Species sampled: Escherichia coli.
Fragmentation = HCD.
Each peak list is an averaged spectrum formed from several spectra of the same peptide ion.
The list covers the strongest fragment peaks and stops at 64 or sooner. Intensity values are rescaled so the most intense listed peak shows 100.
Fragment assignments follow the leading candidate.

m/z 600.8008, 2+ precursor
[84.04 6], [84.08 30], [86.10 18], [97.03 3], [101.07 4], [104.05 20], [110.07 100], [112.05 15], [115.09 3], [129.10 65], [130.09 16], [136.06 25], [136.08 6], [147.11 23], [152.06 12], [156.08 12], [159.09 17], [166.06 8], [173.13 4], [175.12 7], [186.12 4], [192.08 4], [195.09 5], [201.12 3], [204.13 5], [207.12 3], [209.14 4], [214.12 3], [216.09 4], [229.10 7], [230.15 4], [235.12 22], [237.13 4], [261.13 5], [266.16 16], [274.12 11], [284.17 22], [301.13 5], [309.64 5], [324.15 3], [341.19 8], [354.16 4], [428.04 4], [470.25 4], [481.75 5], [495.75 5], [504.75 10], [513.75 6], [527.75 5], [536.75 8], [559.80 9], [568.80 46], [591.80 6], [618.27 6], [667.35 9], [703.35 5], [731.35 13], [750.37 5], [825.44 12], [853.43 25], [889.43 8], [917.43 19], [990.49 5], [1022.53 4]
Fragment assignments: 147.11 -> y1; 284.17 -> y2; 470.25 -> y3; 618.27 -> b5; 309.64 -> b5 2+; 731.35 -> b6; 917.43 -> b7; 527.75 -> b8 2+; 129.10 -> y1-H2O; 130.09 -> y1-NH3; 266.16 -> y2-H2O; 667.35 -> b6-CH4SO; 853.43 -> b7-CH4SO; 990.49 -> b8-CH4SO; 703.35 -> a6; 889.43 -> a7; 568.80 -> precursor-CH4SO 2+; 591.80 -> precursor-H2O 2+; 84.04 -> imm(E-H2O); 84.08 -> imm(K-NH3); 86.10 -> imm(L/I); 104.05 -> imm(M); 110.07 -> imm(H); 159.09 -> imm(W)
Candidates, best first:
- RAENM(ox)LWHK, 99%
Mods: oxidation on M5
Cleavages seen: 4 of 8
From protein: Bifunctional aldehyde-alcohol dehydrogenase AdhE (adhE, P0A9Q7)
Residues: 447-455
Order taken from the database: R1-M5